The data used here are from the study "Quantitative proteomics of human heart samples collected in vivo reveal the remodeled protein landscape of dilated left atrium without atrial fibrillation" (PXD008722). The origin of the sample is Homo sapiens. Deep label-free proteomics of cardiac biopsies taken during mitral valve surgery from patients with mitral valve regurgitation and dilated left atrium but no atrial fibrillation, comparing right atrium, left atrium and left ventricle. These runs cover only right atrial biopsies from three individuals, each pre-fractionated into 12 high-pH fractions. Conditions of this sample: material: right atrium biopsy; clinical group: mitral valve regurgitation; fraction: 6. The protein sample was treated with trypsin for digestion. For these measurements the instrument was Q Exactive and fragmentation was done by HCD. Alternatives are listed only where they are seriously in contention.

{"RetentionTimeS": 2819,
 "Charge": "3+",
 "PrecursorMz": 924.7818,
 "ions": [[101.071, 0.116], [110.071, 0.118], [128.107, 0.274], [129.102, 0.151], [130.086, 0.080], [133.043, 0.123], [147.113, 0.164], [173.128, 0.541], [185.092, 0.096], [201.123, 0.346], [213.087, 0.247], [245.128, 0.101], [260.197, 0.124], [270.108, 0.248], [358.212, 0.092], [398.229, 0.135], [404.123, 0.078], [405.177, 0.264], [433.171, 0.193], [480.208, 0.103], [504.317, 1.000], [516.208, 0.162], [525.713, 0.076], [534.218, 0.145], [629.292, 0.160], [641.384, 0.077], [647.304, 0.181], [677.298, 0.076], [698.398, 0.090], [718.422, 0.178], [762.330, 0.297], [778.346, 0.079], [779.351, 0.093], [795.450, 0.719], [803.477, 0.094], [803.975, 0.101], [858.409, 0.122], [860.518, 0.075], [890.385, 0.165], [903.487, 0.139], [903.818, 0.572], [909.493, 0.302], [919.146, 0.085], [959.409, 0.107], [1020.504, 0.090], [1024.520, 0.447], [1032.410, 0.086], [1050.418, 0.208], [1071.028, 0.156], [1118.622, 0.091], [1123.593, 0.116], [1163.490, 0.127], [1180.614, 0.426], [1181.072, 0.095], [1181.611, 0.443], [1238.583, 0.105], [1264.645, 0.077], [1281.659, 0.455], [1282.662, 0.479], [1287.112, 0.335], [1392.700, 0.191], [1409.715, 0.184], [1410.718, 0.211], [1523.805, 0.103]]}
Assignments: 147.113 y1 +K, 260.197 y2 +I, 504.317 y4 +PF, 698.398 y6 +GH, 795.450 y7 +P, 398.229 y7(2+), 909.493 y8 +N, 1024.520 y9 +D, 1123.593 y10 +V, 1180.614 y11 +G, 1281.659 y12 +T, 1409.715 y13 +Q, 1020.504 y18(2+), 1071.028 y19(2+) +T, 1181.072 y21(2+) +GY, 201.123 b2 +VT, 129.102 y1-H2O, 130.086 y1-NH3, 1392.700 y13-NH3, 173.128 a2, 245.128 PF internal, 358.212 PFI internal, 101.071 Q immonium, 110.071 H immonium, 133.043 C(cam) immonium, 1181.611 y11+i, 1282.662 y12+i, 1410.718 y13+i
Rank 1: VTPNGYTLDQ(deam)C(cam)IQTGVDNPGHPFIK
Certainty: 65%
Other candidates: VTPNGYTLDQC(cam)IQ(deam)TGVDNPGHPFIK (prob. 25%)
The site of the modification is ambiguous.
From protein: Creatine kinase S-type, mitochondrial (CKMT2, P17540); Species: Homo sapiens